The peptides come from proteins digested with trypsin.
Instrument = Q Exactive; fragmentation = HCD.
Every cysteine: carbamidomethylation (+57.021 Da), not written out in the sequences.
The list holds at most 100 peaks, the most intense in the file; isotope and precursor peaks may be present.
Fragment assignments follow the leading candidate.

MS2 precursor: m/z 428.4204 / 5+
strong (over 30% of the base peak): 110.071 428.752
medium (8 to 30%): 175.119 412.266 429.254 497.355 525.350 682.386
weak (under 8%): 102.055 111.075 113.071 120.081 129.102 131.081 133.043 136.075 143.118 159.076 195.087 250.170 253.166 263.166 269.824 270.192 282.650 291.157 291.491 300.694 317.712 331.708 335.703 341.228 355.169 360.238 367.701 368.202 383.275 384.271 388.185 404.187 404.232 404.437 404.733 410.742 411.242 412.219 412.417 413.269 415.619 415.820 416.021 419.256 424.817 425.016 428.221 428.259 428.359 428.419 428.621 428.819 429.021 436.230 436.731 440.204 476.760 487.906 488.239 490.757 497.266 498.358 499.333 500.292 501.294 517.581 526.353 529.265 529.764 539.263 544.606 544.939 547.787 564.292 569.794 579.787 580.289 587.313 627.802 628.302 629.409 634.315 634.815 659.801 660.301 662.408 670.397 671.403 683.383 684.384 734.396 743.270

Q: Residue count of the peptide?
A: It has 20 residues.

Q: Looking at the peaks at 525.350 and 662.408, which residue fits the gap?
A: Peak-to-peak difference 137.058; matches histidine (H), residue mass 137.059.

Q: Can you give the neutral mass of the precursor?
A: A neutral mass of 2137.066 Da follows from (m/z − 1.00728) × 5.

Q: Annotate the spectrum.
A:
102.055  Imm-E
110.071  Imm-H
111.075  Imm-H 13C
131.081  GT-CO internal
133.043  Imm-C(cam)
159.076  GT internal
175.119  y(1)
195.087  HG internal
282.650  y(5)++
291.157  y(8)+++
291.491  y(8)+++ 13C
331.708  b(6)++
335.703  y(7)-CH4SO++
341.228  b(3)
360.238  y(3)
367.701  y(7)++
368.202  y(7)++ 13C
384.271  a(4)
404.232  y(8)-CH4SO++
404.733  y(8)-CH4SO++ 13C
410.742  b(8)++
411.242  b(8)++ 13C
412.266  b(4)
413.269  b(4) 13C
415.619  parent-CH4SO^5
415.820  parent-CH4SO^5 13C
416.021  parent-CH4SO^5 13C2
424.817  parent-H2O^5
425.016  parent-NH3^5
428.419  parent^5
428.621  parent^5 13C
428.819  parent^5 13C2
429.021  parent^5 13C3
436.230  y(8)++
436.731  y(8)++ 13C
440.204  y(12)+++
487.906  b(14)+++
488.239  b(14)+++ 13C
490.757  b(9)++
497.266  y(10)-CH4SO++
497.355  a(5)
498.358  a(5) 13C
500.292  y(5)-CH4SO
501.294  y(5)-CH4SO 13C
525.350  b(5)
526.353  b(5) 13C
529.265  y(10)++
529.764  y(10)++ 13C
544.606  b(16)+++
544.939  b(16)+++ 13C
547.787  y(11)-CH4SO++
564.292  y(5)
569.794  b(11)++
579.787  y(11)++
580.289  y(11)++ 13C
627.802  y(12)-CH4SO++
628.302  y(12)-CH4SO++ 13C
634.315  b(12)++
634.815  b(12)++ 13C
659.801  y(12)++
660.301  y(12)++ 13C
662.408  b(6)
670.397  y(7)-CH4SO
671.403  y(7)-CH4SO 13C
734.396  y(7)

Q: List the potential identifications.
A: RALALHGTCTGEHGIGM(ox)GKR
Confidence in the match: 99%

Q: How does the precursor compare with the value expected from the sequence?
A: m/z (calc) = 428.4199; error = +1.1 ppm.

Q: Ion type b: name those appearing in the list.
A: b3, b4, b5, b6, b8, b9, b11, b12, b14 and b16.

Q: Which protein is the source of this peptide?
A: Probable D-lactate dehydrogenase, mitochondrial (LDHD, Q86WU2), residues 454 to 473.